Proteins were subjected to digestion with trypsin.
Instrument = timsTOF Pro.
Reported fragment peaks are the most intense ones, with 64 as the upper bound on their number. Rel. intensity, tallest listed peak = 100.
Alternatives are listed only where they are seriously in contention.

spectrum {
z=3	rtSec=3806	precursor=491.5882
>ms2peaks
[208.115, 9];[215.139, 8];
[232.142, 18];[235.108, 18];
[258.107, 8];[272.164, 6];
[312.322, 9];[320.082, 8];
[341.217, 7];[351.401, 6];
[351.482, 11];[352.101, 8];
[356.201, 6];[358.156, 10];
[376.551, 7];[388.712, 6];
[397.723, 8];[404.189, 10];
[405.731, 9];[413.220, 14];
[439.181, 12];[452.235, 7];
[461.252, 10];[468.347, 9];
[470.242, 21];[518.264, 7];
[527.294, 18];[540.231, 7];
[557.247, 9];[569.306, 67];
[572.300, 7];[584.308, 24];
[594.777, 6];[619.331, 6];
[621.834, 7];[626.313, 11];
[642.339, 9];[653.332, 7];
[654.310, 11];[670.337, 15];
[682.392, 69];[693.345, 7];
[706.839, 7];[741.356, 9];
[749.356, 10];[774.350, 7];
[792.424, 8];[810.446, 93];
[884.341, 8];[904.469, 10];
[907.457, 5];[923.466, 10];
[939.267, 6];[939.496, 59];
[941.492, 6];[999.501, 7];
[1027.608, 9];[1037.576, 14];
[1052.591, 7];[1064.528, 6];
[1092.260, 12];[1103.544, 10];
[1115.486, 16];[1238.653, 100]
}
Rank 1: SFADIEQIVTHGR (99%)
Mods: none
Molecular formula: C64H101N19O21
Calculated mass: 1471.7419 Da
Explained intensity: 54%
Measured neutral mass: 1471.743 Da
Residues the ladder does not order: S1-F2, T10-H11, G12-R13
Ion assignments: y11 1238.65; y7 810.45; y6 682.39; y5 569.31; y8 939.50; y10 2+ 584.31; y4 470.24; b2 235.11; y2 232.14; y8-H2O 2+ 461.25; y7 2+ 405.73; int. EQ 258.11; int. QIV 341.22; y4-H2O 452.24; y9 1052.59